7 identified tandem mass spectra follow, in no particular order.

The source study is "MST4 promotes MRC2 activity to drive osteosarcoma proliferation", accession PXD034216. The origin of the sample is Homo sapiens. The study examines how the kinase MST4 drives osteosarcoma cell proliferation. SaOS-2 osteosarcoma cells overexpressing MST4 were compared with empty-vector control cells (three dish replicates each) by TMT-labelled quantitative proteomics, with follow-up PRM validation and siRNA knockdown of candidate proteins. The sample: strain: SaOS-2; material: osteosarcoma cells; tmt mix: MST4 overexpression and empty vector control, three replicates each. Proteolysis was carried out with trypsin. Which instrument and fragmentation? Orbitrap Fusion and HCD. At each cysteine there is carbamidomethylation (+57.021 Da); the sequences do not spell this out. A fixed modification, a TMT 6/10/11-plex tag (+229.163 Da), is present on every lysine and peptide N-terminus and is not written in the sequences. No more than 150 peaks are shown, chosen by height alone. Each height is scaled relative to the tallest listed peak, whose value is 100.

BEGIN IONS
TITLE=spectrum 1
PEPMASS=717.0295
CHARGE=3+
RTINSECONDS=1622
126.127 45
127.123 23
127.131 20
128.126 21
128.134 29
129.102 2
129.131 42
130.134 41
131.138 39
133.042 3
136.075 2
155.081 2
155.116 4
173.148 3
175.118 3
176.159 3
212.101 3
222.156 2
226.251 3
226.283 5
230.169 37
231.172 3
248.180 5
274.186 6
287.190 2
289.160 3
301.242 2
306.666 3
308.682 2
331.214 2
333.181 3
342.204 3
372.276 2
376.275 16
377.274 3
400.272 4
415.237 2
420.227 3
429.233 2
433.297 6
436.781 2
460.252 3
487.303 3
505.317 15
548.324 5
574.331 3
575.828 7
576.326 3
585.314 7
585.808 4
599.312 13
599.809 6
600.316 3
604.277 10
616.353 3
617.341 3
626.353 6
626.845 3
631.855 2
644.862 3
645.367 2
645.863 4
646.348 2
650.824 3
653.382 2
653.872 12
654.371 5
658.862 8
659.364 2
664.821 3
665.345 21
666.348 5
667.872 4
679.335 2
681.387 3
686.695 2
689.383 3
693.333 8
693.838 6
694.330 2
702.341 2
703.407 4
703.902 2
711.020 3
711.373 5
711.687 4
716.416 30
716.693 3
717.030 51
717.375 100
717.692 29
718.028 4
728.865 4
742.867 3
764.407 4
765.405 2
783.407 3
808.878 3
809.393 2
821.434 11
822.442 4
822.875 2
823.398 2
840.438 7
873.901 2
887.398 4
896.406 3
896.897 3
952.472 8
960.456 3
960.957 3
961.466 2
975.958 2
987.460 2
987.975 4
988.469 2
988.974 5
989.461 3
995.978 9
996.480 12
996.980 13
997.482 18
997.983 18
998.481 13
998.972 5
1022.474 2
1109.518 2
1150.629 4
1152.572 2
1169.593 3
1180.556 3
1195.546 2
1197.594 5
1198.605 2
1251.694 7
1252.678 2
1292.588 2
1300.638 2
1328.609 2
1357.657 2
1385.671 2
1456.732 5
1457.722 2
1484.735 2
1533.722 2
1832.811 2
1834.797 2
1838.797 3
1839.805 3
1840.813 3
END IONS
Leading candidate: TERPSGPGGEMGVCEK (0.99)
Calculated mass: 2148.0709 Da
Cleavages seen: 11 of 15
Protein match: Zinc finger protein RFP (TRIM27, P14373)
Taxon: Homo sapiens
Precursor neutral mass: 2148.067 Da
Peak assignments:
126.127 reporter ion
127.123 reporter ion
127.131 reporter ion
128.126 reporter ion
128.134 reporter ion
129.131 reporter ion
130.134 reporter ion
131.138 reporter ion
133.042 imm C(cam)
212.101 int. GPG
230.169 whole tag
231.172 whole tag 13C
308.682 b_3++
331.214 b_1+
333.181 y_3++
376.275 y_1+
377.274 y_1+ 13C
420.227 b_6-H2O++
429.233 b_6++
460.252 b_2+
487.303 y_2-H2O+
505.317 y_2+
599.312 b_10++
599.809 b_10++ 13C
600.316 b_10++ 13C2
616.353 b_3+
664.821 b_11++
665.345 y_3+
666.348 y_3+ 13C
693.333 b_12++
693.838 b_12++ 13C
711.020 precursor-H2O+++
717.030 precursor+++
742.867 b_13++
764.407 y_4+
765.405 y_4+ 13C
783.407 b_5-NH3+
821.434 y_5+
822.442 y_5+ 13C
822.875 b_14++
840.438 b_6-NH3+
887.398 b_15++
952.472 y_6+
1180.556 b_10-NH3+
1195.546 y_9+
1197.594 b_10+
1198.605 b_10+ 13C
1292.588 y_10+
1357.657 a_12+
1385.671 b_12+
1456.732 a_13+
1484.735 b_13+
1533.722 y_13+

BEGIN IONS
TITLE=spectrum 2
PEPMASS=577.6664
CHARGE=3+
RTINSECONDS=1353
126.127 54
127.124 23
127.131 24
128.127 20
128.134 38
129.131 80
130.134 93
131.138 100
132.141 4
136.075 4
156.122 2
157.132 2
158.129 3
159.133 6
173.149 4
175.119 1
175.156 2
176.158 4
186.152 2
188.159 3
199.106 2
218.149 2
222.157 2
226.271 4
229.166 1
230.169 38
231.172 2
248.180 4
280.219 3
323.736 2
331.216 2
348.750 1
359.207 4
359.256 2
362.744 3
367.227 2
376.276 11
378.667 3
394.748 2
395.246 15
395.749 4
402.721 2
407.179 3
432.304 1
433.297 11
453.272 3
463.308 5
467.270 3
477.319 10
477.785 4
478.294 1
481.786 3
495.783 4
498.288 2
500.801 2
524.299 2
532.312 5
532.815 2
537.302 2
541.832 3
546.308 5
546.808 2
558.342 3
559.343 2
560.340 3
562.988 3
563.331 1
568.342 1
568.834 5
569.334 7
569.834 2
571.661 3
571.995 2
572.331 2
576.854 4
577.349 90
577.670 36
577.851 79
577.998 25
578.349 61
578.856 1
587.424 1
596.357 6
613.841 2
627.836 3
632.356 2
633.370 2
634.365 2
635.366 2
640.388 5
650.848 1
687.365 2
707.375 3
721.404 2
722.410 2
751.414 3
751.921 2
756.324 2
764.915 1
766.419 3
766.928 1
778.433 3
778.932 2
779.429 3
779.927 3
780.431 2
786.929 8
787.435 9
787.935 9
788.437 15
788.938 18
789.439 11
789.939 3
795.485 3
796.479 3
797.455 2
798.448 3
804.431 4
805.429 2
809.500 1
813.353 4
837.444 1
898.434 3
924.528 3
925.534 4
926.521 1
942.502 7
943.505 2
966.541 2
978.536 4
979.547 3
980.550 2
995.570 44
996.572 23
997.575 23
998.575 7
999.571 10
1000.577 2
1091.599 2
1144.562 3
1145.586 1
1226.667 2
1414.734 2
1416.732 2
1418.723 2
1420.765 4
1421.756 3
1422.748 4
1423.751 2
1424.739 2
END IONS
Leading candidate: KSDGSGTYTK (0.99)
Calculated mass: 1729.9819 Da
Cleavages seen: 7 of 9
Protein match: Chromodomain-helicase-DNA-binding protein 9 (CHD9, Q3L8U1)
Taxon: Homo sapiens
Precursor neutral mass: 1729.977 Da
Peak assignments:
126.127 reporter ion
127.124 reporter ion
127.131 reporter ion
128.127 reporter ion
128.134 reporter ion
129.131 reporter ion
130.134 reporter ion
131.138 reporter ion
132.141 reporter ion 13C
136.075 imm Y
230.169 whole tag
231.172 whole tag 13C
376.276 y_1+
395.246 b_3++
395.749 b_3++ 13C
467.270 b_5++
477.319 y_2+
495.783 b_6++
537.302 b_7-H2O++
546.308 b_7++
546.808 b_7++ 13C
571.661 precursor-H2O+++
571.995 precursor-H2O+++ 13C
572.331 precursor-H2O+++ 13C2
587.424 b_1+
627.836 b_8++
640.388 y_3+
798.448 y_5+
942.502 y_7+
943.505 y_7+ 13C
1091.599 b_7+
1144.562 y_9+

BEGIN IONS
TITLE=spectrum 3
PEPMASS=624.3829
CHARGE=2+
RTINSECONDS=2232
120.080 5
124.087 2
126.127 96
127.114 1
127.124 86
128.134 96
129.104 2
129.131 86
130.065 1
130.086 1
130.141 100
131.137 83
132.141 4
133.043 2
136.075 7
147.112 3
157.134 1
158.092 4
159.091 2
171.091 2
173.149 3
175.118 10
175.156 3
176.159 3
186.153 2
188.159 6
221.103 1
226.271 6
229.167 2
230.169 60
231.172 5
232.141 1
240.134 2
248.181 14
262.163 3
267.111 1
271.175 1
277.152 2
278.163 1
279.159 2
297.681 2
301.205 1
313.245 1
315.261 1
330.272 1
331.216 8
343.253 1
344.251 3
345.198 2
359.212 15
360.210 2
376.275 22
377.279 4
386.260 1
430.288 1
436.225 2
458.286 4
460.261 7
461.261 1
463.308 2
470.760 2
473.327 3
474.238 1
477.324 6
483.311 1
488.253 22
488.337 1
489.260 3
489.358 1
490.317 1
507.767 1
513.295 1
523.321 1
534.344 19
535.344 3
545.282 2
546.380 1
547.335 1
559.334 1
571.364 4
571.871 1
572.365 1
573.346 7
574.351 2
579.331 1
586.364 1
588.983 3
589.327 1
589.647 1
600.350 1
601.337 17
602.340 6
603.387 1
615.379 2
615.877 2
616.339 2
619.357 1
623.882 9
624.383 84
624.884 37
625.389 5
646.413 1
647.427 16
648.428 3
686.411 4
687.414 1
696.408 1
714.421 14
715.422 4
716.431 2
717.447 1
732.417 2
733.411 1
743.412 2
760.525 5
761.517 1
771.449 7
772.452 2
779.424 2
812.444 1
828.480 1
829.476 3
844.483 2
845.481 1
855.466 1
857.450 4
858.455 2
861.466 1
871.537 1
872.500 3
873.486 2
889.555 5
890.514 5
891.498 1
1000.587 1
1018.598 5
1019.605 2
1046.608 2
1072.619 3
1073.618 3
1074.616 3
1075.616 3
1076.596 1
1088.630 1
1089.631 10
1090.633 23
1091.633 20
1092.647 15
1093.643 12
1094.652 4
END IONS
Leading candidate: EELLGTK (0.99)
Calculated mass: 1246.7538 Da
Cleavages seen: 6 of 6
Protein match: Small ribosomal subunit protein mS35 (MRPS35, P82673)
Taxon: Homo sapiens
Precursor neutral mass: 1246.751 Da
Peak assignments:
126.127 reporter ion
127.124 reporter ion
128.134 reporter ion
129.131 reporter ion
130.141 reporter ion
131.137 reporter ion
132.141 reporter ion 13C
230.169 whole tag
231.172 whole tag 13C
331.216 a_1+
359.212 b_1+
376.275 y_1+
377.279 y_1+ 13C
460.261 a_2+
461.261 a_2+ 13C
477.324 y_2+
488.253 b_2+
489.260 b_2+ 13C
534.344 y_3+
535.344 y_3+ 13C
573.346 a_3+
574.351 a_3+ 13C
601.337 b_3+
602.340 b_3+ 13C
615.379 precursor-H2O++
615.877 precursor-H2O++ 13C
624.383 precursor++
624.884 precursor++ 13C
625.389 precursor++ 13C2
647.427 y_4+
648.428 y_4+ 13C
696.408 b_4-H2O+
714.421 b_4+
715.422 b_4+ 13C
716.431 b_4+ 13C2
771.449 b_5+
772.452 b_5+ 13C
871.537 y_6-H2O+
872.500 b_6+
889.555 y_6+

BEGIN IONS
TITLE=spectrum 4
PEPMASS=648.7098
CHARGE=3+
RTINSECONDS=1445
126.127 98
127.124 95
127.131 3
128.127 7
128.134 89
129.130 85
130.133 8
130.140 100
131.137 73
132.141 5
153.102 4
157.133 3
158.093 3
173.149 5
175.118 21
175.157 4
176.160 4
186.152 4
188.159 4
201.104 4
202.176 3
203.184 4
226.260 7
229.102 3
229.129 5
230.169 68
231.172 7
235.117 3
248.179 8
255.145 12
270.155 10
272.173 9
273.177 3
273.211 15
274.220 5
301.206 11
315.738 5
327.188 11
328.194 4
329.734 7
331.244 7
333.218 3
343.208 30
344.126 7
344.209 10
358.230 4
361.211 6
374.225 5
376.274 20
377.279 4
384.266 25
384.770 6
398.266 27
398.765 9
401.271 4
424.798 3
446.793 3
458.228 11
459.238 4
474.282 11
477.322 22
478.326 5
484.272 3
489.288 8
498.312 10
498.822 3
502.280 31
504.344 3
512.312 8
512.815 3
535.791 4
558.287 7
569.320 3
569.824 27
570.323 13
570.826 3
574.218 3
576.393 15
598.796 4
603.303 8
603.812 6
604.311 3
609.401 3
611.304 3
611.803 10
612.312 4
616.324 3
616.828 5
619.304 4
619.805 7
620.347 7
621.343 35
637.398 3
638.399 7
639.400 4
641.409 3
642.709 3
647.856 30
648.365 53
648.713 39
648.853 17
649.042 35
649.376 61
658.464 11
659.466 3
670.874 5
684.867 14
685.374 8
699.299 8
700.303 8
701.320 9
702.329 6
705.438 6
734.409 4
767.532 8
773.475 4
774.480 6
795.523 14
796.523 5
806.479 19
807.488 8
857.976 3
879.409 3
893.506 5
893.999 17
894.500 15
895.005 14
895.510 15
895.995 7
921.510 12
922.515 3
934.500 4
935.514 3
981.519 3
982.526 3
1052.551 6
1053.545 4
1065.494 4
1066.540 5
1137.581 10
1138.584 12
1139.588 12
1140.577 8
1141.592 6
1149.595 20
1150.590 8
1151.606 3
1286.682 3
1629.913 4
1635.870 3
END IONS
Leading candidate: AKHPMDTEVTK (0.99)
Calculated mass: 1943.1119 Da
Cleavages seen: 10 of 10
Protein match: AP-2 complex subunit alpha-2 (AP2A2, O94973)
Taxon: Homo sapiens
Precursor neutral mass: 1943.108 Da
Peak assignments:
126.127 reporter ion
127.124 reporter ion
127.131 reporter ion
128.127 reporter ion
128.134 reporter ion
129.130 reporter ion
130.133 reporter ion
130.140 reporter ion
131.137 reporter ion
132.141 reporter ion 13C
230.169 whole tag
231.172 whole tag 13C
273.211 a_1+
301.206 b_1+
329.734 b_2++
344.126 int. PMD
376.274 y_1+
377.279 y_1+ 13C
398.266 b_3++
398.765 b_3++ 13C
446.793 b_4++
477.322 y_2+
478.326 y_2+ 13C
512.312 b_5++
512.815 b_5++ 13C
569.824 b_6++
570.323 b_6++ 13C
570.826 b_6++ 13C2
574.218 int. PMDTE
576.393 y_3+
620.347 b_7++
642.709 precursor-H2O+++
648.713 precursor+++
649.042 precursor+++ 13C
649.376 precursor+++ 13C2
658.464 b_2+
659.466 b_2+ 13C
684.867 b_8++
685.374 b_8++ 13C
705.438 y_4+
734.409 b_9++
767.532 a_3+
795.523 b_3+
796.523 b_3+ 13C
806.479 y_5+
807.488 y_5+ 13C
921.510 y_6+
922.515 y_6+ 13C
1052.551 y_7+
1053.545 y_7+ 13C
1149.595 y_8+
1150.590 y_8+ 13C

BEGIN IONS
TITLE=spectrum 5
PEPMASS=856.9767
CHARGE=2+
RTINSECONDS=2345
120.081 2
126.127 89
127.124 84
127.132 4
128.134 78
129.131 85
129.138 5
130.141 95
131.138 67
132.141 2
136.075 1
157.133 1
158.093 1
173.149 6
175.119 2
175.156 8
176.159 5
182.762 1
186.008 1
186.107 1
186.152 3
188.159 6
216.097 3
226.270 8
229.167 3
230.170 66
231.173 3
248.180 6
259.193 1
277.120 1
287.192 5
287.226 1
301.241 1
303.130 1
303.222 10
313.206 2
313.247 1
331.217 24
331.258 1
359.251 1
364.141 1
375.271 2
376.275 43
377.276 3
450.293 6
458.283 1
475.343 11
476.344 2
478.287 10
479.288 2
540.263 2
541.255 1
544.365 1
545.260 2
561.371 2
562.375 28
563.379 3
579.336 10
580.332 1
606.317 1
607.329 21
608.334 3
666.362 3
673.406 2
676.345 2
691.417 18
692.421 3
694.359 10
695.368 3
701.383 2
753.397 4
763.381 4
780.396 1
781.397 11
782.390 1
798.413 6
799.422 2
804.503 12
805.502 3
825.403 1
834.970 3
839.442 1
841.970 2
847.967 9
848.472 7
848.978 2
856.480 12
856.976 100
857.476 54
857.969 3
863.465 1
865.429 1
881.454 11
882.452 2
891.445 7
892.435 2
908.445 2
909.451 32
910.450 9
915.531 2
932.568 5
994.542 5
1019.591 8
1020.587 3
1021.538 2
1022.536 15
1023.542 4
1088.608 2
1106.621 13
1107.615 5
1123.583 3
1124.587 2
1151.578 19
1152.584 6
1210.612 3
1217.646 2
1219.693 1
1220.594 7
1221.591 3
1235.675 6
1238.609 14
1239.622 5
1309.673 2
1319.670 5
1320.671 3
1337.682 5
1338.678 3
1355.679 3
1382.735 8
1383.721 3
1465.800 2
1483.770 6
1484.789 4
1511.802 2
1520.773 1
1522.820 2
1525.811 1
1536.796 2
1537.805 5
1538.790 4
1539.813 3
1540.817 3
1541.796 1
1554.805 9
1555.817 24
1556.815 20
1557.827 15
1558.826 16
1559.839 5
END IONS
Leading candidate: TFESSQIESVK (0.99)
Calculated mass: 1711.9398 Da
Cleavages seen: 10 of 10
Protein match: Zinc finger CCCH domain-containing protein 13 (ZC3H13, Q5T200)
Taxon: Homo sapiens
Precursor neutral mass: 1711.939 Da
Peak assignments:
120.081 imm F
126.127 reporter ion
127.124 reporter ion
127.132 reporter ion
128.134 reporter ion
129.131 reporter ion
129.138 reporter ion
130.141 reporter ion
131.138 reporter ion
132.141 reporter ion 13C
216.097 int. SQ
230.170 whole tag
231.173 whole tag 13C
277.120 int. FE
303.130 int. SSQ
303.222 a_1+
331.217 b_1+
359.251 y_1-NH3+
376.275 y_1+
377.276 y_1+ 13C
450.293 a_2+
475.343 y_2+
476.344 y_2+ 13C
478.287 b_2+
479.288 b_2+ 13C
544.365 y_3-H2O+
562.375 y_3+
563.379 y_3+ 13C
579.336 a_3+
607.329 b_3+
608.334 b_3+ 13C
666.362 a_4+
673.406 y_4-H2O+
676.345 b_4-H2O+
691.417 y_4+
692.421 y_4+ 13C
694.359 b_4+
695.368 b_4+ 13C
753.397 a_5+
763.381 b_5-H2O+
781.397 b_5+
804.503 y_5+
805.502 y_5+ 13C
847.967 precursor-H2O++
848.472 precursor-H2O++ 13C
848.978 precursor-H2O++ 13C2
856.976 precursor++
857.476 precursor++ 13C
881.454 a_6+
882.452 a_6+ 13C
891.445 b_6-H2O+
909.451 b_6+
910.450 b_6+ 13C
915.531 y_6-NH3+
932.568 y_6+
994.542 a_7+
1019.591 y_7+
1020.587 y_7+ 13C
1022.536 b_7+
1023.542 b_7+ 13C
1088.608 y_8-H2O+
1106.621 y_8+
1107.615 y_8+ 13C
1123.583 a_8+
1124.587 a_8+ 13C
1151.578 b_8+
1152.584 b_8+ 13C
1210.612 a_9+
1217.646 y_9-H2O+
1220.594 b_9-H2O+
1221.591 b_9-H2O+ 13C
1235.675 y_9+
1238.609 b_9+
1239.622 b_9+ 13C
1319.670 b_10-H2O+
1320.671 b_10-H2O+ 13C
1337.682 b_10+
1338.678 b_10+ 13C
1382.735 y_10+

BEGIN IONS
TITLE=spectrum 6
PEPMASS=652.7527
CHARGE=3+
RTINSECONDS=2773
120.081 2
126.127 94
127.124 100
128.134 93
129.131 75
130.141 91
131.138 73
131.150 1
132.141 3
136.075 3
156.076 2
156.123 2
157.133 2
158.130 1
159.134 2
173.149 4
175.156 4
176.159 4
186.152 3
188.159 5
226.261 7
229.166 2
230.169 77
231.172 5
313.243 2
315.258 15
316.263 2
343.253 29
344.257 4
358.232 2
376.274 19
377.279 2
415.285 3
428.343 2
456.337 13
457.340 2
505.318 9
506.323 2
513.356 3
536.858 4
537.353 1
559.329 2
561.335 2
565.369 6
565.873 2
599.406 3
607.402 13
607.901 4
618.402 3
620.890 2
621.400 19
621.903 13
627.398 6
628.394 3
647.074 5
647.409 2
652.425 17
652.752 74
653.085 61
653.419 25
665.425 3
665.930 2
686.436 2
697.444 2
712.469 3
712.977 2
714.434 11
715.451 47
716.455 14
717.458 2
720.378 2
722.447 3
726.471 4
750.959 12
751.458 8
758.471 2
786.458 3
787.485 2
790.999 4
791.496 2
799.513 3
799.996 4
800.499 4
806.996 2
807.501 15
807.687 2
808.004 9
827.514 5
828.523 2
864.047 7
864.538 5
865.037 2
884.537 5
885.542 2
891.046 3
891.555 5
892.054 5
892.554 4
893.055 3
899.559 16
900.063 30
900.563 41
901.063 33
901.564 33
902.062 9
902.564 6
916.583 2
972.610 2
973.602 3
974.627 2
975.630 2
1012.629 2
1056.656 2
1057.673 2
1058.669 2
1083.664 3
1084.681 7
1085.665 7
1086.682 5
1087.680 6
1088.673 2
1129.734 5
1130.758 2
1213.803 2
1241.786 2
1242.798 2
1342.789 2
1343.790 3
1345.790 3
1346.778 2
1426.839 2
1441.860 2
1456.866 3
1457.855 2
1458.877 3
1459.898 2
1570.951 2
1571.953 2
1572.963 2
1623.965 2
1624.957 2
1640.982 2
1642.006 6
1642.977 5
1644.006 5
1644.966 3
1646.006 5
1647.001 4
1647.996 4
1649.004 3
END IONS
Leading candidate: LIGNSLGKPLEK (0.99)
Calculated mass: 1955.2388 Da
Cleavages seen: 11 of 11
Protein match: Rab3 GTPase-activating protein catalytic subunit (RAB3GAP1, Q15042)
Taxon: Homo sapiens
Precursor neutral mass: 1955.236 Da
Peak assignments:
126.127 reporter ion
127.124 reporter ion
128.134 reporter ion
129.131 reporter ion
130.141 reporter ion
131.138 reporter ion
131.150 reporter ion
132.141 reporter ion 13C
230.169 whole tag
231.172 whole tag 13C
315.258 a_1+
316.263 a_1+ 13C
343.253 b_1+
344.257 b_1+ 13C
358.232 y_4++
376.274 y_1+
377.279 y_1+ 13C
415.285 int. GK
428.343 a_2+
456.337 b_2+
457.340 b_2+ 13C
505.318 y_2+
506.323 y_2+ 13C
513.356 b_3+
536.858 y_5++
565.369 y_6++
565.873 y_6++ 13C
599.406 a_4+
618.402 y_3+
621.400 b_8++
621.903 b_8++ 13C
627.398 b_4+
647.074 precursor-NH3+++
647.409 precursor-NH3+++ 13C
652.752 precursor+++
653.085 precursor+++ 13C
653.419 precursor+++ 13C2
665.425 y_8++
665.930 y_8++ 13C
686.436 a_5+
697.444 y_4-H2O+
714.434 b_5+
715.451 y_4+
716.455 y_4+ 13C
717.458 y_4+ 13C2
722.447 y_9++
726.471 b_10++
750.959 y_10++
751.458 y_10++ 13C
790.999 b_11++
791.496 b_11++ 13C
807.501 y_11++
808.004 y_11++ 13C
827.514 b_6+
828.523 b_6+ 13C
884.537 b_7+
885.542 b_7+ 13C
1129.734 y_6+
1213.803 a_8+
1241.786 b_8+
1242.798 y_7+

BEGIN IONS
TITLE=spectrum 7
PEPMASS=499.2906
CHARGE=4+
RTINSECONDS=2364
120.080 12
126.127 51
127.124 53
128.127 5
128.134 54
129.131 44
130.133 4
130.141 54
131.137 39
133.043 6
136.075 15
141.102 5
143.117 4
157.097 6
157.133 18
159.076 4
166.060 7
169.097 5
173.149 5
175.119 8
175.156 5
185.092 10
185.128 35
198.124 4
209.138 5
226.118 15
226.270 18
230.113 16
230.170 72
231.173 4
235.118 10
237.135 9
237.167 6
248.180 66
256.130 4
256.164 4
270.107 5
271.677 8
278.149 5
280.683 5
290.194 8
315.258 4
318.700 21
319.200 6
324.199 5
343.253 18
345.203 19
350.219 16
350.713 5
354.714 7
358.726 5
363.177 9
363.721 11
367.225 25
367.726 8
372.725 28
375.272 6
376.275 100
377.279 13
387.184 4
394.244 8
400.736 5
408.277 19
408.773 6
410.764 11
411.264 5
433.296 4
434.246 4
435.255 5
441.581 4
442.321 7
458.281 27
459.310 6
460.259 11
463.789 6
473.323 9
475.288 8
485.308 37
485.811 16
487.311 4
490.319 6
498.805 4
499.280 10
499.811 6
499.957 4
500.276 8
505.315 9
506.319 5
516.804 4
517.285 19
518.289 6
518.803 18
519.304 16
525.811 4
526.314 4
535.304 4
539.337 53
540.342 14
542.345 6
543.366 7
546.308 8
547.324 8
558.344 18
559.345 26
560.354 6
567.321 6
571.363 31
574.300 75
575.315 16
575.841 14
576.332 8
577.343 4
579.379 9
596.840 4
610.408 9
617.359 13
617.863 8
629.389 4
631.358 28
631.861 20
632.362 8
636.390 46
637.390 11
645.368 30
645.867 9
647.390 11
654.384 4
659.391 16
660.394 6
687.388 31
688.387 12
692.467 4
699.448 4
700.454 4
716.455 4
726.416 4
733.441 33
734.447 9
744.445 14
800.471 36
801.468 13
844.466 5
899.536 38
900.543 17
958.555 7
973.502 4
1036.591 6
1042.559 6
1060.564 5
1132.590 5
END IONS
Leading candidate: TEGGILVHPQPPYK (0.99)
Calculated mass: 1993.1402 Da
Cleavages seen: 12 of 13
Protein match: DDB1- and CUL4-associated factor 1 (DCAF1, Q9Y4B6)
Taxon: Homo sapiens
Precursor neutral mass: 1993.133 Da
Peak assignments:
126.127 reporter ion
127.124 reporter ion
128.127 reporter ion
128.134 reporter ion
129.131 reporter ion
130.133 reporter ion
130.141 reporter ion
131.137 reporter ion
136.075 imm Y
230.170 whole tag
231.173 whole tag 13C
318.700 y_3++
319.200 y_3++ 13C
350.219 int. LVH
363.177 int. HPQ
367.225 y_4++
367.726 y_4++ 13C
376.275 y_1+
377.279 y_1+ 13C
460.259 b_2+
517.285 b_3+
518.289 b_3+ 13C
518.803 b_8++
519.304 b_8++ 13C
539.337 y_2+
540.342 y_2+ 13C
546.308 a_4+
567.321 b_9++
574.300 b_4+
631.358 b_10++
631.861 b_10++ 13C
632.362 b_10++ 13C2
636.390 y_3+
637.390 y_3+ 13C
654.384 y_9++
659.391 a_5+
660.394 a_5+ 13C
687.388 b_5+
688.387 b_5+ 13C
733.441 y_4+
734.447 y_4+ 13C
800.471 b_6+
801.468 b_6+ 13C
844.466 y_5-NH3+
899.536 b_7+
900.543 b_7+ 13C
958.555 y_6+
1036.591 b_8+